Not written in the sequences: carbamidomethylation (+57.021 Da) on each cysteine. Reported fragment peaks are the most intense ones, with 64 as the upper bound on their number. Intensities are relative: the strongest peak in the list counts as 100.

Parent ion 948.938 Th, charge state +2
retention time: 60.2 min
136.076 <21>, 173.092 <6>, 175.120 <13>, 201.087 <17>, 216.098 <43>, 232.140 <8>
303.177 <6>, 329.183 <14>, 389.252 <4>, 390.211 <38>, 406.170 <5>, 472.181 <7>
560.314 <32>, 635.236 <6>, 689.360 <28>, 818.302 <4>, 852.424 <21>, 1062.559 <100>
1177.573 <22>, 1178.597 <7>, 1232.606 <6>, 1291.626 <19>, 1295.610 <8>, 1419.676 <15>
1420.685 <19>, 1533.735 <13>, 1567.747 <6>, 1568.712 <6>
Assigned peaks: 175.120 [y1 +R], 232.140 [y2 +G], 303.177 [y3 +A], 390.211 [y4 +S], 560.314 [y6 +GI], 689.360 [y7 +E], 852.424 [y8 +Y], 1062.559 [y10 +PL], 1177.573 [y11 +D], 1291.626 [y12 +N], 1419.676 [y14 +GA], 1533.735 [y16 +GG], 201.087 [b2 +AE], 818.302 [b9-NH3], 173.092 [a2], 216.098 [internal SAG], 329.183 [internal GISA], 136.076 [imm. Y], 1420.685 [y14 13C]
Candidate sequences:
1. AEYGGGANDPLYEGISAGR	99%
Elemental formula: C81H121N23O30 | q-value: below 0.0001 | Species: Paracoccus denitrificans

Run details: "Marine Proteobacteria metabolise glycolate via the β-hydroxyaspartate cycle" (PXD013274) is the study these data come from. The material is from Paracoccus denitrificans PD1222. Experimental condition: strain: PD1222; material: cells; time: mid-exponential phase; extract: SDS lysate, tryptic peptides (SP3). Proteolytic enzyme: trypsin. Measurements were performed with Q Exactive as the instrument.